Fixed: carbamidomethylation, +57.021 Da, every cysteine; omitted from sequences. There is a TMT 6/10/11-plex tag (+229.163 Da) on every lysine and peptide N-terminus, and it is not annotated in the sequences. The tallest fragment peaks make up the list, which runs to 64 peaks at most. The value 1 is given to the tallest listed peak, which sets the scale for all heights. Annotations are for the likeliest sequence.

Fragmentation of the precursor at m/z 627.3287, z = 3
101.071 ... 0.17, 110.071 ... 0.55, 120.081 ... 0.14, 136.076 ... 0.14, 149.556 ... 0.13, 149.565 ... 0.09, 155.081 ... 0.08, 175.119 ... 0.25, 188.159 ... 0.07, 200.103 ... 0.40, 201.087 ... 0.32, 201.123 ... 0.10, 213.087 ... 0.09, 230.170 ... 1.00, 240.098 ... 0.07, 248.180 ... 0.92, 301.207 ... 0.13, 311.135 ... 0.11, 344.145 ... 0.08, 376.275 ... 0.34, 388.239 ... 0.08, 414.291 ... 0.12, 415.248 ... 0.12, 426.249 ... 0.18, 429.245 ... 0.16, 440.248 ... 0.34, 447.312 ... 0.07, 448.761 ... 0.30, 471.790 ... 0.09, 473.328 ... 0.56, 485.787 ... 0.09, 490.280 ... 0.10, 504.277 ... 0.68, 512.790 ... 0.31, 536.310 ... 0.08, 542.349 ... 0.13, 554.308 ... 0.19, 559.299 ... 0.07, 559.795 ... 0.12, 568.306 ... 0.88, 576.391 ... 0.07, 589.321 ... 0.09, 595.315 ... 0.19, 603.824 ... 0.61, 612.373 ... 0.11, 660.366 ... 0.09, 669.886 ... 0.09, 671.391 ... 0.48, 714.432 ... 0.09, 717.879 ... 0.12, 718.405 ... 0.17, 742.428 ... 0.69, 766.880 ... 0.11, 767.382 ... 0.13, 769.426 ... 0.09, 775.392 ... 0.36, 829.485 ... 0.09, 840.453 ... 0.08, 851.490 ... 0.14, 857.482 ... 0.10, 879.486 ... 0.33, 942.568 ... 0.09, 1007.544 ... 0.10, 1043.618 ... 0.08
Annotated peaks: 301.207 (b(1)), 414.291 (b(2)), 542.349 (b(3)), 671.391 (b(4)), 742.428 (b(5)), 879.486 (b(6)), 440.248 (b(6) 2+), 1007.544 (b(7)), 504.277 (b(7) 2+), 568.306 (b(8) 2+), 603.824 (b(9) 2+), 660.366 (b(10) 2+), 717.879 (b(11) 2+), 775.392 (b(12) 2+), 200.103 (y(2)-H2O), 201.087 (y(2)-NH3), 559.299 (b(8)-H2O 2+), 559.795 (b(8)-NH3 2+), 595.315 (b(9)-NH3 2+), 766.880 (b(12)-NH3 2+), 714.432 (a(5)), 851.490 (a(6)), 344.145 (internal LDD), 101.071 (imm Q), 110.071 (imm H), 230.170 (tag ion), 767.382 (b(12)-NH3 2+ iso1)
Peptide: ALQEAHQQALDDLQA [0.99]
PTMs: only the fixed ones
Intensity explained: 59%
Observed mass: 1878.964 Da

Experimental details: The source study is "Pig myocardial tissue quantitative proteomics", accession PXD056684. This one is from Sus scrofa domesticus. The study asks how low cumulative doses of doxorubicin affect the myocardium of pigs with pre-existing left ventricular pressure overload from aortic banding. Sixteen pigs were split into control, doxorubicin, banding and banding plus doxorubicin groups, and the heart tissue was analysed by TMT10plex quantitative proteomics, with groups mixed within each multiplex run. Recorded for this sample: strain: Large White; material: myocardial tissue. Digestion was done with trypsin. Spectra from Orbitrap Fusion, fragmentation method HCD.